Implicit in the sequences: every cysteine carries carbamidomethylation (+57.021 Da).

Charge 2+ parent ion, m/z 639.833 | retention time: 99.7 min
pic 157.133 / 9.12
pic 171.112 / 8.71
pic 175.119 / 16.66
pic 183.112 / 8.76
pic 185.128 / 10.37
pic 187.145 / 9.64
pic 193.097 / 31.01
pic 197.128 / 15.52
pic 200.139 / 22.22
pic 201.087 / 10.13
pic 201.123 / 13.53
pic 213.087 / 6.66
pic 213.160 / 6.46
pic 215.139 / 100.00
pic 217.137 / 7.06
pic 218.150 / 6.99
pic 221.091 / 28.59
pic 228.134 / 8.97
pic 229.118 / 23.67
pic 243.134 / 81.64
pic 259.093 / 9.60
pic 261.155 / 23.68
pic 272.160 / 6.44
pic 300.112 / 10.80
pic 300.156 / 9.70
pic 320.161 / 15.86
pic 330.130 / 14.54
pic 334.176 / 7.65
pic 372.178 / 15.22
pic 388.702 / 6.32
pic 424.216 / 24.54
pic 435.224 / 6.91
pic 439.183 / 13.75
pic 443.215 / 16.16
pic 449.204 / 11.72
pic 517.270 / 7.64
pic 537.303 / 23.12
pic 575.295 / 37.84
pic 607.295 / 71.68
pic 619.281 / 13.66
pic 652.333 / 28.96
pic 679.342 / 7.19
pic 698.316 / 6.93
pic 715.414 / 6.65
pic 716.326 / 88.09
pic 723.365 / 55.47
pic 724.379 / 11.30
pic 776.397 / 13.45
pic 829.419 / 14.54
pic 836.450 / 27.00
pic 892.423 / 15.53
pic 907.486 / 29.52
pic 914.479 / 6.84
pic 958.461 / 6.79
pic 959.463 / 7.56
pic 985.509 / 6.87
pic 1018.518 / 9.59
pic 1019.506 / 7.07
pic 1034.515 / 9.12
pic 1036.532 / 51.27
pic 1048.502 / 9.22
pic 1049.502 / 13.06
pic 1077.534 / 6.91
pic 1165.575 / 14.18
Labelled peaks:
mz,ion
261.155,y2 +NK
424.216,y3 +Y
537.303,y4 +L
652.333,y5 +D
723.365,y6 +A
836.450,y7 +I
907.486,y8 +A
1036.532,y9 +E
1165.575,y10 +E
243.134,b2 +LE
372.178,b3 +E
443.215,b4 +A
1018.518,b9
1019.506,y9-17
215.139,a2
157.133,int(AI-28)
185.128,int(AI)
201.087,int(EA)
201.123,int(DL-28)
229.118,int(DL)
259.093,int(EE)
300.156,int(IAD)
330.130,int(EEA)
Proposed peptides:
1) LEEAIADLYNK, probability 0.99
PTMs: none | Calculated mass: 1277.6503 Da | Bond coverage: 9 of 10 | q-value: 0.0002 | From protein: Putative prefoldin subunit alpha (aq_759, O66961) | Residues: 121-131 | Species: Aquifex aeolicus | Measured neutral mass: 1277.651 Da | Peptide ends: one end was not made by the enzyme | Order not fixed by the main ion series: N10-K11

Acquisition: In terms of species, the sample is from Aquifex aeolicus. Experimental condition: strain: VF5; material: cells; medium: SME mineral medium with thiosulfate under H2/CO2; time: late exponential phase; extract: total protein extract (5% SDS), S-Trap digestion. Peptides were produced with trypsin as the protease. Instrument: Q Exactive, HCD.